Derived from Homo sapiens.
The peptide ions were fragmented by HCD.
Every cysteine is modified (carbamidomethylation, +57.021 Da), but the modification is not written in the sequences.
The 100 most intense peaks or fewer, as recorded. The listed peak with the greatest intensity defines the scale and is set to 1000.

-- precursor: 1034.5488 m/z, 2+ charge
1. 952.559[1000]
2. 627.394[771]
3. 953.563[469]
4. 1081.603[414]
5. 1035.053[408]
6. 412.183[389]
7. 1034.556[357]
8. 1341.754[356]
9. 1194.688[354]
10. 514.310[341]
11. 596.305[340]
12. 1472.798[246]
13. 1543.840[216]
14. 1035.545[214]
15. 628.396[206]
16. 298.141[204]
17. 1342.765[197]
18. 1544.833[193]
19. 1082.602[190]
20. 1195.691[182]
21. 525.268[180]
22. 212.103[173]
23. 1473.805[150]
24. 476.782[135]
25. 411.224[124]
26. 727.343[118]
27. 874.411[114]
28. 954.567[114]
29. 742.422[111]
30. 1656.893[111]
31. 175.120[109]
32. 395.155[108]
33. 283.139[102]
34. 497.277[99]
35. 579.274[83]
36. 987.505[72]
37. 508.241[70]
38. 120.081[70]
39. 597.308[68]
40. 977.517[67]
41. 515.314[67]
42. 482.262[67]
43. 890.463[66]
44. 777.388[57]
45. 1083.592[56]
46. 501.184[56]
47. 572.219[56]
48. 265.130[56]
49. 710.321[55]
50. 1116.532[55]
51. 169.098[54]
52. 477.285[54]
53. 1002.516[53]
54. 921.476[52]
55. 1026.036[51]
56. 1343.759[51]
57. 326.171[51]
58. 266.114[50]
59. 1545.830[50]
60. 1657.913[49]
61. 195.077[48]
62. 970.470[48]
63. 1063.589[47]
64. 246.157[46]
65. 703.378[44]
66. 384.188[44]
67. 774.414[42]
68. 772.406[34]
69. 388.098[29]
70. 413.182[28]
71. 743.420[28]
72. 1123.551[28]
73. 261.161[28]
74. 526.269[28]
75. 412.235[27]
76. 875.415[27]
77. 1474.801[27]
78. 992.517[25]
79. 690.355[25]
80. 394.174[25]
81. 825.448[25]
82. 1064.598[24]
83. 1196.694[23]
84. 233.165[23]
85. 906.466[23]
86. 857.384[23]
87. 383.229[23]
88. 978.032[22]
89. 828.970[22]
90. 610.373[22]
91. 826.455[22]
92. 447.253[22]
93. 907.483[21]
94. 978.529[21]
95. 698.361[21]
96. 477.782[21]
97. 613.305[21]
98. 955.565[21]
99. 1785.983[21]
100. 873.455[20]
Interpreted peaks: 175.12: y1 | 514.31: y4 | 627.39: y5 | 742.42: y6 | 952.56: y8 | 1081.60: y9 | 1194.69: y10 | 1341.75: y11 | 1472.80: y12 | 1543.84: y13 | 772.41: y13++ | 1656.89: y14 | 828.97: y14++ | 1785.98: y15 | 977.52: y17++ | 212.10: b2 | 283.14: b3 | 412.18: b4 | 525.27: b5 | 596.31: b6 | 727.34: b7 | 874.41: b8 | 987.51: b9 | 1116.53: b10 | 497.28: y4-NH3 | 610.37: y5-NH3 | 1063.59: y9-H2O | 195.08: b2-NH3 | 265.13: b3-H2O | 266.11: b3-NH3 | 394.17: b4-H2O | 395.16: b4-NH3 | 508.24: b5-NH3 | 579.27: b6-NH3 | 710.32: b7-NH3 | 857.38: b8-NH3 | 970.47: b9-NH3 | 384.19: a4 | 1026.04: precursor-NH3++ | 1034.56: precursor++ | 169.10: internal-PA | 233.17: internal-FL-CO | 261.16: internal-FL | 298.14: internal-PAE | 326.17: internal-PLD | 411.22: internal-PAEI | 482.26: internal-PAEIA | 613.31: internal-PAEIAM | 120.08: Imm-F | 413.18: b4 M+1 | 515.31: y4 M+1 | 526.27: b5 M+1 | 597.31: b6 M+1 | 628.40: y5 M+1 | 743.42: y6 M+1 | 875.42: b8 M+1 | 953.56: y8 M+1 | 954.57: y8 M+2 | 955.57: y8 M+3 | 1035.05: precursor++ M+1 | 1064.60: y9-H2O M+1 | 1082.60: y9 M+1 | 1195.69: y10 M+1 | 1196.69: y10 M+2 | 1342.77: y11 M+1 | 1343.76: y11 M+2 | 1473.81: y12 M+1 | 1474.80: y12 M+2 | 1544.83: y13 M+1 | 1545.83: y13 M+2
Possible peptides:
- NPAEIAMFLEPLDLPNKR (secure)
Calculated mass: 2067.0823 Da; Error: +0.4 ppm; Explained intensity: 88%; Bond coverage: 14 of 17; Organism: Homo sapiens; Order taken from the database: P11-L12, P15-K17